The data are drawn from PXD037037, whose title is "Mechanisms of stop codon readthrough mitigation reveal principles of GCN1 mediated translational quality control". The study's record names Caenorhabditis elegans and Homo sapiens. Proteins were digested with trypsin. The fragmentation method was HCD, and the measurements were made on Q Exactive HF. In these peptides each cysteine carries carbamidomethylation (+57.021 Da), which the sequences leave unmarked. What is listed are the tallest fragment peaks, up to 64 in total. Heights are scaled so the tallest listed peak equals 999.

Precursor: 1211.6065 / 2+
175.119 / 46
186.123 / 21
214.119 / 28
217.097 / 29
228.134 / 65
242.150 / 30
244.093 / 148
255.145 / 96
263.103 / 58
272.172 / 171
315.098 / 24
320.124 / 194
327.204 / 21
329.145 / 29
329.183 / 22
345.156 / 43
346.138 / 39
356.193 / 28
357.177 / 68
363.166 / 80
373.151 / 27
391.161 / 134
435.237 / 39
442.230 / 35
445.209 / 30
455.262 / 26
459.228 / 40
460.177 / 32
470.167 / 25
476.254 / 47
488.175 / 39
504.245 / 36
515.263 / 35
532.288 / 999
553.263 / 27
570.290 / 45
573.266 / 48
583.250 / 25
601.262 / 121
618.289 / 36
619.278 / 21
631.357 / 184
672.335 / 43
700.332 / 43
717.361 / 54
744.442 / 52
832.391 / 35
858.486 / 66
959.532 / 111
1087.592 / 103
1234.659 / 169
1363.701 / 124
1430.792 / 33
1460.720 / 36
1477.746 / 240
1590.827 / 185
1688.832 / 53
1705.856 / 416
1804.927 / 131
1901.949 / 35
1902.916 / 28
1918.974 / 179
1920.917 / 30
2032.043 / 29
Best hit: FDGALNVDLNEFQTNLVPYPR, probability 0.99
Molecular formula: C110H164N28O34; Theoretical neutral mass: 2421.1965 Da; Mass error: +0.8 ppm; Share of listed intensity explained: 89%; Bonds covered: 19 of 20; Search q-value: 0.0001; Precursor neutral mass: 2421.198 Da; Residues the ladder does not order: F1-D2
Peak identities:
175.119,y1+
186.123,int. NV-CO
214.119,int. NV
228.134,int. LN
242.150,int. GAL
244.093,int. NE
255.145,y2-NH3+
263.103,b2+
272.172,y2+
320.124,b3+
327.204,int. LNV
329.145,int. NVD
329.183,int. TNL
356.193,int. GALN
357.177,int. LNE
363.166,a4+
373.151,b4-H2O+
391.161,b4+
435.237,y3+
442.230,int. LNVD
476.254,a5+
504.245,b5+
515.263,y4-NH3+
532.288,y4+
601.262,b6-NH3+
618.289,b6+
631.357,y5+
700.332,b7-NH3+
717.361,b7+
744.442,y6+
832.391,b8+
858.486,y7+
959.532,y8+
1087.592,y9+
1234.659,y10+
1363.701,y11+
1460.720,y12-NH3+
1477.746,y12+
1590.827,y13+
1688.832,y14-NH3+
1705.856,y14+
1804.927,y15+
1901.949,y16-NH3+
1918.974,y16+
2032.043,y17+